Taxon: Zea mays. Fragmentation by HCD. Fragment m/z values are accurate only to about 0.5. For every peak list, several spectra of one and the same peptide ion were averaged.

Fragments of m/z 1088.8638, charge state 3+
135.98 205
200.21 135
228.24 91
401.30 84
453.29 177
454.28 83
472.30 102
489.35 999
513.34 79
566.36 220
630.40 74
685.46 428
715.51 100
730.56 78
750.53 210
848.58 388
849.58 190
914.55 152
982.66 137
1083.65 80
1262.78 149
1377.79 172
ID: EAHDIIAYSFDQGVN[Deamidated]ILDTAEIYPVPMNK, probability 0.55 / EAHDIIAYSFDQ[Deamidated]GVNILDTAEIYPVPMNK, probability 0.35
Assignments (top candidate): 489.35 -> y(4), 685.46 -> y(6), 848.58 -> y(7), 1262.78 -> y(11), 1377.79 -> y(12), 453.29 -> b(4), 566.36 -> b(5), 750.53 -> b(7), 472.30 -> y(4)-17, 982.66 -> b(9)-18, 715.51 -> b(13)-18^2, 849.58 -> y(7) 13C